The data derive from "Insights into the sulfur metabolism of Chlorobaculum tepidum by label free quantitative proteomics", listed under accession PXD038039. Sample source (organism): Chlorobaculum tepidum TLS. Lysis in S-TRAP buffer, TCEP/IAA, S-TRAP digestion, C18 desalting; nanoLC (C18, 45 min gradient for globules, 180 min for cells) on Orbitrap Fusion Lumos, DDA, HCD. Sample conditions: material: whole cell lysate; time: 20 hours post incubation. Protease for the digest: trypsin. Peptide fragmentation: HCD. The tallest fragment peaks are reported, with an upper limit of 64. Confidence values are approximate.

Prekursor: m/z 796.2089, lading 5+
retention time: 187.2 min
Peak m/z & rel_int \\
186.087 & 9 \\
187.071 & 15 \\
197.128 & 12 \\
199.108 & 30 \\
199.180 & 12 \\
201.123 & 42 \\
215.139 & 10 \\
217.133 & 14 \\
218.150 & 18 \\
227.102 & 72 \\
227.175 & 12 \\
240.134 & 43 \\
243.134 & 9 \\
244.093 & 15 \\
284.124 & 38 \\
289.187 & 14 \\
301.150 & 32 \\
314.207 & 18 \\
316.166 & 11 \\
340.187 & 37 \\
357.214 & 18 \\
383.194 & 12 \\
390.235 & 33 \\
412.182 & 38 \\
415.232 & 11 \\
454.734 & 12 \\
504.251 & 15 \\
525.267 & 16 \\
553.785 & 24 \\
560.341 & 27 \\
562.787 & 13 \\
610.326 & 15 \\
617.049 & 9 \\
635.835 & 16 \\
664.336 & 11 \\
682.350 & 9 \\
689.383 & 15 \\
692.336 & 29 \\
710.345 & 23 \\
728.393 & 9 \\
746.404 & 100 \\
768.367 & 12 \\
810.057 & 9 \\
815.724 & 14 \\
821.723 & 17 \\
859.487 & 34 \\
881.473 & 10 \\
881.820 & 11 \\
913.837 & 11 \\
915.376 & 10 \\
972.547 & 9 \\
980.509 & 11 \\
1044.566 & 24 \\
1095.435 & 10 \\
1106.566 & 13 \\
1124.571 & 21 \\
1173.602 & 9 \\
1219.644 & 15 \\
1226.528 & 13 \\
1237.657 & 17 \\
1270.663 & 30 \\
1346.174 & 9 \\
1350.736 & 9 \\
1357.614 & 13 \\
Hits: {"EKVESHPFAVLIGEFDHYGHTSLLPEGQIGEGITAAK": "probable, 90%"}
Calculated mass: 3976.0007 Da
Precursor mass error: +1.9 ppm
Matched intensity: 79%
Cleavages seen: 15 of 36
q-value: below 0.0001
Measured neutral mass: 3976.008 Da
Order not shown by the fragments: E1-V3, E4-H6, P7-V10, G13-L24, G27-Q28, G32-I33, A36-K37
Fragment annotation:
* 746.404 = y8
* 227.102 = PE internal
* 240.134 = b2-H2O
* 201.123 = y2-NH3
* 284.124 = PEG internal
* 412.182 = PEGQ internal
* 340.187 = b3-NH3
* 859.487 = y9
* 390.235 = y4
* 199.108 = PE-CO internal
* 1270.663 = y13
* 692.336 = b6-H2O
* 560.341 = y6
* 553.785 = b10-H2O 2+
* 1044.566 = y11
* 710.345 = b6
* 1124.571 = b10
* 218.150 = y2
* 357.214 = b3
* 314.207 = SLL internal
* 1237.657 = b11
* 525.267 = PEGQI internal
* 635.835 = y13 2+
* 689.383 = y7
* 504.251 = b9-H2O 2+
* 1219.644 = b11-H2O
* 610.326 = b11-H2O 2+
* 187.071 = GE internal
* 244.093 = GEG internal
* 289.187 = y3
* 1106.566 = b10-H2O
* 562.787 = b10 2+
* 227.175 = LI internal
* 199.180 = LI-CO internal
* 197.128 = IT-H2O internal
* 316.166 = PFA internal
* 415.232 = PFAV internal
* 215.139 = IT internal
* 728.393 = y8-H2O
* 186.087 = GQ internal
* 1173.602 = y12
* 682.350 = a6
* 1350.736 = b12